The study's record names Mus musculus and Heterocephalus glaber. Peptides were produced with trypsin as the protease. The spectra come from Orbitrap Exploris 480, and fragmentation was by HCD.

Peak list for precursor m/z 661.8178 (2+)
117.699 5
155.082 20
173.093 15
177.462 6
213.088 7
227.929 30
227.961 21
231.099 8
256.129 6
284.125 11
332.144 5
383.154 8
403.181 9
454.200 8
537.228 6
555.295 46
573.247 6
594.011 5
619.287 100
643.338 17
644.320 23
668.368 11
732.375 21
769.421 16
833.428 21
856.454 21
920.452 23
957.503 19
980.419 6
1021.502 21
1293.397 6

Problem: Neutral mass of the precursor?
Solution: A neutral mass of 1321.621 Da follows from (m/z − 1.00728) × 2.

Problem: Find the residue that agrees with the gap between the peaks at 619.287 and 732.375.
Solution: A gap of 113.088 fits leucine or isoleucine (L/I), residue mass 113.084.

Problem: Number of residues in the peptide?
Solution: It has 12 residues.

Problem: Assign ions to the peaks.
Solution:
619.287 y5
920.452 y8
1021.502 y9
732.375 y6
856.454 y8-CH4SO
833.428 y7
155.082 b2-H2O
957.503 y9-CH4SO
769.421 y7-CH4SO
173.093 b2
284.125 b3-H2O
403.181 b4
231.099 internal TE
213.088 internal TE-H2O
573.247 b6-H2O
332.144 internal TET

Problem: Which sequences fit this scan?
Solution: ATETSTIPAM[Oxidation]ER
Estimated confidence: very strong, 99%

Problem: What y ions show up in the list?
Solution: y5, y6, y7, y8 and y9.

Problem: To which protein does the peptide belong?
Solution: Acyl-CoA dehydrogenase family member 10 isoform X1 (Acad10, A0AAX6QU34, Heterocephalus glaber), residues 431 to 442 (other genes whose proteins hold it: 1).

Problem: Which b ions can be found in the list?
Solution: b2 and b4.